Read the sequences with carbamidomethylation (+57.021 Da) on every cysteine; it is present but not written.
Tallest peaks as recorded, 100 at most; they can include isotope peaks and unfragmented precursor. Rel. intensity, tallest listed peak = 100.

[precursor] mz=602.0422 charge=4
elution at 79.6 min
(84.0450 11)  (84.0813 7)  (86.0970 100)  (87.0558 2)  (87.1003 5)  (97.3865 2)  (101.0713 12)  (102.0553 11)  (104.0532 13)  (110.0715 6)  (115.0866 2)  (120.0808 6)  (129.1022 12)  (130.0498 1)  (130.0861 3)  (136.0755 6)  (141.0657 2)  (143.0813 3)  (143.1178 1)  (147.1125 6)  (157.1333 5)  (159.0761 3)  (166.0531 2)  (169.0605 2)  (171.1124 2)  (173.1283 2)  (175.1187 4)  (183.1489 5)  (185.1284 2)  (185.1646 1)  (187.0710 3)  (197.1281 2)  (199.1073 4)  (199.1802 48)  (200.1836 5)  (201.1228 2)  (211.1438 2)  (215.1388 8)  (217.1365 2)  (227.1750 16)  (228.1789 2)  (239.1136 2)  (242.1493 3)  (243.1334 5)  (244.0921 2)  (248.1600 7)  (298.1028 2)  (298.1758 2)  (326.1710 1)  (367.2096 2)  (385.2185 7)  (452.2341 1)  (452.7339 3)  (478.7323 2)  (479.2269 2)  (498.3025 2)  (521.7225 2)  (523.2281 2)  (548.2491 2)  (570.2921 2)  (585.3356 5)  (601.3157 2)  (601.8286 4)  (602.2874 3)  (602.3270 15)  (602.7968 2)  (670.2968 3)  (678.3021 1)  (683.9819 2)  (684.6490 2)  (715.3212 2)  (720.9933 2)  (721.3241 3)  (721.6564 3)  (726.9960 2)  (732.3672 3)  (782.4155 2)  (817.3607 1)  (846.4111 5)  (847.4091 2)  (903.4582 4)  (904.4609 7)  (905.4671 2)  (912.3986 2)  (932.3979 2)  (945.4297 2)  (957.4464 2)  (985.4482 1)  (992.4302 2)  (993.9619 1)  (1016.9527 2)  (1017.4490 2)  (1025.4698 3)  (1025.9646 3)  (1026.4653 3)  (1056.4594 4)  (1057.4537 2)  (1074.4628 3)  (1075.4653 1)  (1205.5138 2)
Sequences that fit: {"LLEGEESRLESGMQNM[Oxidation]SIHTK": 0.99}
Modified residues: oxidation on M16 | Calculated monoisotopic mass: 2404.1363 Da | Bonds covered: 9 of 20 | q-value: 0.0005 | Species: Homo sapiens | Stretches of unproven order: G4-Q14
Assignments: 84.0450 -> imm. E-18, 84.0813 -> imm. K-17, 86.0970 -> imm. L/I, 87.0558 -> imm. N, 87.1003 -> imm. L/I iso1, 101.0713 -> imm. Q, 102.0553 -> imm. E, 104.0532 -> imm. M, 110.0715 -> imm. H, 129.1022 -> y_1-18, 130.0861 -> y_1-17, 147.1125 -> y_1, 159.0761 -> int(EG-28), 169.0605 -> int(EG-18), 173.1283 -> int(SI-28), 187.0710 -> int(EG), 199.1802 -> a_2, 200.1836 -> a_2 iso1, 201.1228 -> int(SI), 215.1388 -> int(LE-28), 227.1750 -> b_2, 228.1789 -> b_2 iso1, 239.1136 -> int(HT), 243.1334 -> int(LE), 248.1600 -> y_2, 367.2096 -> y_3-18, 385.2185 -> y_3, 478.7323 -> y_8-18^2+, 479.2269 -> y_8-17^2+, 498.3025 -> y_4, 585.3356 -> y_5, 683.9819 -> y_18^3+, 726.9960 -> y_19^3+, 732.3672 -> y_6, 782.4155 -> y_7-64, 846.4111 -> y_7, 847.4091 -> y_7 iso1, 957.4464 -> y_8-17, 1016.9527 -> y_18-17^2+, 1017.4490 -> y_18-17^2+ iso1, 1025.4698 -> y_18^2+, 1025.9646 -> y_18^2+ iso1, 1026.4653 -> y_18^2+ iso2

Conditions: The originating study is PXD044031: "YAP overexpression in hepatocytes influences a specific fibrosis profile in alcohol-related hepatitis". Sample species: Homo sapiens. Recorded for this sample: material: liver tissue; extract: insoluble fraction (RIPA pellet re-extraction). The protease here was trypsin. Acquisition details: instrument Q Exactive Plus, fragmentation HCD.